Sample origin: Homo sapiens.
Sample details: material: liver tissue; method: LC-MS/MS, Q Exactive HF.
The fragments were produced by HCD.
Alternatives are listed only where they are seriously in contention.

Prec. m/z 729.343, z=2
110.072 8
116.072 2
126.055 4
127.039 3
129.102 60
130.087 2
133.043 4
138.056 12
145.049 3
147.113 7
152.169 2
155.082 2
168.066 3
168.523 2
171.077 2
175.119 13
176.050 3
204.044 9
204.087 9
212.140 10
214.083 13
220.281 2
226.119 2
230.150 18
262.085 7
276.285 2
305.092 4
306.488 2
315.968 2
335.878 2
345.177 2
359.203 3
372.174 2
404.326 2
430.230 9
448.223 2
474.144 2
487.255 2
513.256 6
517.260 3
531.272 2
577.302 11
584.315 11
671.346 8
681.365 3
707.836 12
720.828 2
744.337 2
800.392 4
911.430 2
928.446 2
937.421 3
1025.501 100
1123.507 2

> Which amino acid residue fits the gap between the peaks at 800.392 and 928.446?
The interval measures 128.054 and matches glutamine (Q), residue mass 128.059.

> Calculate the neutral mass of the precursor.
That works out to 1456.671 Da: (m/z − 1.00728) × 2.

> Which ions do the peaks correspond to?
175.12 = y1 +R; 359.20 = y3 +PS; 584.32 = y6 +PGA; 671.35 = y7 +S; 800.39 = y8 +E; 928.45 = y9 +Q; 1025.50 = y10 +P; 513.26 = y10++; 577.30 = y11++ +K; 204.04 = b1 +(+43.01)-C(+57.02); 305.09 = b2 +T; 911.43 = y9-NH3; 176.05 = a1; 720.83 = precursor-NH3++; 155.08 = internal-PG; 212.14 = internal-TK-H2O; 226.12 = internal-PQ; 230.15 = internal-TK; 133.04 = imm C(cam)

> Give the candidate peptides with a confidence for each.
(+43.01)-C(+57.02)TKPQESPGAPSR (confidence 0.99)

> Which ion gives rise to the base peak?
m/z 1025.501 is identified as y10, representing the last 10 residues (PQESPGAPSR), charge 1+.

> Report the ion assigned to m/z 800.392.
The peak at m/z 800.392 belongs to y8, i.e. the last 8 residues (ESPGAPSR), charge 1+.

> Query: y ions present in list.
y1, y3, y6, y7, y8, y9, y10 and y11.

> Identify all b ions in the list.
b1 and b2.